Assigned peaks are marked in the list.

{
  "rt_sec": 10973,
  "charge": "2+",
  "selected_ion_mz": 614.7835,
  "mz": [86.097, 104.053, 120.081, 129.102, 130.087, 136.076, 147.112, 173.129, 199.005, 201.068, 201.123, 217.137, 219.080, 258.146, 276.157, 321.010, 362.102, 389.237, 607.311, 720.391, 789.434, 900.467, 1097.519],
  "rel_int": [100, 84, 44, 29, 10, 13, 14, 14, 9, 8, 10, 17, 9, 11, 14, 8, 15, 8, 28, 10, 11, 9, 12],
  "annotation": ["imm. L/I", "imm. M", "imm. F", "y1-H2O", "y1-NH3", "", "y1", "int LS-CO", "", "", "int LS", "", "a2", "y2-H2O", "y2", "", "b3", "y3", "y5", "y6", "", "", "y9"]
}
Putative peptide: MDDFLSMIEK [high, 99%]
Modified residues: none
Monoisotopic mass: 1227.5515 Da
Share of listed intensity explained: 84%
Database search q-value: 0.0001
Source protein: ABM domain-containing protein (THAPSDRAFT_bd298, B8LE22)

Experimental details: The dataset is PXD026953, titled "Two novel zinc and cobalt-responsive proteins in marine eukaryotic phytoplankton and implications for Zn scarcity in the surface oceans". Recorded for this sample: organism: Thalassiosira pseudonana; strain: CCMP1335; material: whole cells; treatment: zinc added (no cobalt); time: log phase; medium: EDTA-buffered trace metal seawater medium. Digest: trypsin. The spectra were recorded on Q Exactive.